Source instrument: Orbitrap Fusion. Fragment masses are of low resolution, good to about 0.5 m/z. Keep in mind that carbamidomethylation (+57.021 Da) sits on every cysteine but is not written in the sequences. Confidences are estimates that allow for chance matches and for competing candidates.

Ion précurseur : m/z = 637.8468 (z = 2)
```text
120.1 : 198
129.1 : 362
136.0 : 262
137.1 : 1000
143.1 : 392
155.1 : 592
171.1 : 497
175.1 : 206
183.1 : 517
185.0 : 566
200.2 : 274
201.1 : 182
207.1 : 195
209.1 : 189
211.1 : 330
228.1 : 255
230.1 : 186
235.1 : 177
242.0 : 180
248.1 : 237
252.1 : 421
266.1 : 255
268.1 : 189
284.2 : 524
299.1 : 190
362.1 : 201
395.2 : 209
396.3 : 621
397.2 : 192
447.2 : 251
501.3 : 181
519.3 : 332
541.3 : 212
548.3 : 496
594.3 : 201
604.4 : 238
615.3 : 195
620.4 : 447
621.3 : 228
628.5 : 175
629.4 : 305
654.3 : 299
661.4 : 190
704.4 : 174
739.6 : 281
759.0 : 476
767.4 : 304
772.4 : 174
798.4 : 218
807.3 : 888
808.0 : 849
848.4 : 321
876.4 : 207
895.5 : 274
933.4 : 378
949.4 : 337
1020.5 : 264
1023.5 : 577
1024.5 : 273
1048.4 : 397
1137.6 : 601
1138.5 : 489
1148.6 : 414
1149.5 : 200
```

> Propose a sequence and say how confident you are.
{"HNQQLIQEVR[Label:13C(6)15N(4)]": 0.99}

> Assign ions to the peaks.
185.0	y1
235.1	b2-17
252.1	b2
266.1	y2-18
284.2	y2
362.1	b3-18
395.2	y3-18
541.3	y4
621.3	b5
654.3	y5
767.4	y6
895.5	y7
1023.5	y8
1024.5	y8+i
1137.6	y9
1138.5	y9+i